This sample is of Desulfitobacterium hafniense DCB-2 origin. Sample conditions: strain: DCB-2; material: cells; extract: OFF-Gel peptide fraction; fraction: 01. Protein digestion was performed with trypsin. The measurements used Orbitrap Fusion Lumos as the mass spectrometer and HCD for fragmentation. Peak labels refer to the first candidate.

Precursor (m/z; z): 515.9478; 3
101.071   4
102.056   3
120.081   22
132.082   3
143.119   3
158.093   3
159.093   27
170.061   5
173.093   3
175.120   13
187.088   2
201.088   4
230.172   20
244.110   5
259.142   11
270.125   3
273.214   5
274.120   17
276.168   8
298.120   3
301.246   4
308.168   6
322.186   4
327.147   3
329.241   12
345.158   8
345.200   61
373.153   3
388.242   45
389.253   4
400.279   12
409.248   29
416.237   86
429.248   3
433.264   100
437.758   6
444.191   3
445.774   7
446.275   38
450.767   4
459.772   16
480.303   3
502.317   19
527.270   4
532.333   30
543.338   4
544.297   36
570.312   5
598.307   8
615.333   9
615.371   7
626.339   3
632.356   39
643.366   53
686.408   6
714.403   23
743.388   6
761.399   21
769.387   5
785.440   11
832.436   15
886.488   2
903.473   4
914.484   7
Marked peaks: 175.120 [y1] | 276.168 [y2] | 389.253 [y3] | 446.275 [y4] | 632.356 [y5] | 761.399 [y6] | 832.436 [y7] | 903.473 [y8] | 329.241 [b1] | 400.279 [b2] | 643.366 [b4] | 714.403 [b5] | 785.440 [b6] | 914.484 [b7] | 158.093 [y1-17] | 259.142 [y2-17] | 429.248 [y4-17] | 615.333 [y5-17] | 308.168 [y5-17^2+] | 743.388 [y6-18] | 626.339 [b4-17] | 301.246 [a1] | 615.371 [a4] | 686.408 [a5] | 886.488 [a7] | 373.153 [int EWG] | 444.191 [int AEWG] | 101.071 [immonium Q] | 102.056 [immonium E] | 159.093 [immonium W] | 230.172 [cleaved tag]
Putative peptide: [+229.1629]-VADQAAEWGITR [near certain, 99%]
Modified residues: a TMT 6/10/11-plex tag on the N-terminus
Formula: C65[13C]4H109N18[15N]O21
Monoisotopic mass: 1544.8150 Da
Precursor mass error: +4.2 ppm
Cleavages seen: 10 of 11
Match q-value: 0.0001
Protein: Precorrin-8X methylmutase CbiC/CobH (Dhaf_1303, B8G241)
Protein's organism: Desulfitobacterium hafniense